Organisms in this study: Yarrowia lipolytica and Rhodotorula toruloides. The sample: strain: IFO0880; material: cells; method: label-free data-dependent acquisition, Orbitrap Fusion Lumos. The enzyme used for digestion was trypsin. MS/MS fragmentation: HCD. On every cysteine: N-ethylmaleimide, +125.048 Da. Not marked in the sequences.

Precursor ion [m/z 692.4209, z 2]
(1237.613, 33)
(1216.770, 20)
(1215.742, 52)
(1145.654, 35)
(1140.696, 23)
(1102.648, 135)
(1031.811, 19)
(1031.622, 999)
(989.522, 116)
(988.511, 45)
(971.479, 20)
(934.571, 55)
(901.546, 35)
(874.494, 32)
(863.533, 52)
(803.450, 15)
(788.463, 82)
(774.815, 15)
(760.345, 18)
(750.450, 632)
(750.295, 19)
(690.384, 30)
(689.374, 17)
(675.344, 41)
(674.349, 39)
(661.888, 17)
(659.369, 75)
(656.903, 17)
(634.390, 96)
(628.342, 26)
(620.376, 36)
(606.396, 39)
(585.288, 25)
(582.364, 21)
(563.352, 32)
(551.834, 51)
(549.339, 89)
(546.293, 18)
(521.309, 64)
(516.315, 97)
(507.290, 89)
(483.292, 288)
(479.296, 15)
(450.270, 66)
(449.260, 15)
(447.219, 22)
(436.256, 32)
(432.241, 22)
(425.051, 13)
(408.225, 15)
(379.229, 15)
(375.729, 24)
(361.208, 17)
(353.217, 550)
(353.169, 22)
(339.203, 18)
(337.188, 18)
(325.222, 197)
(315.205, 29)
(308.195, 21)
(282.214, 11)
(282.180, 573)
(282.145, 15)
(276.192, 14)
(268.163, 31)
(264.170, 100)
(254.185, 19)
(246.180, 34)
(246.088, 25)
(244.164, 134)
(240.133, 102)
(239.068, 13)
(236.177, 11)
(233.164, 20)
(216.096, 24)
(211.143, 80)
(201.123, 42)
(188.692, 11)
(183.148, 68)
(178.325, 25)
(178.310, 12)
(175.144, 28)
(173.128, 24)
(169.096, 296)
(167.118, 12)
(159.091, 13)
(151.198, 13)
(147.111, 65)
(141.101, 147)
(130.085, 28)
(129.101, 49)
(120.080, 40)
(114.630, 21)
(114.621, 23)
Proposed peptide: APLAPAIPAVPAAPK [0.99]
Mods: none | Elemental formula: C66H110N16O16 | Error: -1.0 ppm | Precursor neutral mass: 1382.827 Da
Interpreted peaks: y11 at 1031.62, y8 at 750.45, b3 at 282.18, b4 at 353.22, b2 at 169.10, y5 at 483.29, a4 at 325.22, a2 at 141.10, y12 at 1102.65, y2 at 244.16, int. APA at 240.13, b3-H2O at 264.17, y11^2 at 516.32, b7 at 634.39, int. PAVPAA at 507.29, int. PAIPAV at 549.34, int. PL at 211.14, int. PL-CO at 183.15, b5 at 450.27, y1 at 147.11, b6 at 521.31, y10 at 934.57, y13 at 1215.74, y9 at 863.53, y12^2 at 551.83, y1-H2O at 129.10, a7 at 606.40, b10 at 901.55, int. PAVPA at 436.26, int. PLAPAI at 563.35, int. PAV at 268.16, y3 at 315.21, y1-NH3 at 130.09, y8^2 at 375.73, y6 at 582.36, a3 at 254.19, int. PAAP at 337.19, int. AVPA at 339.20, y14^2 at 656.90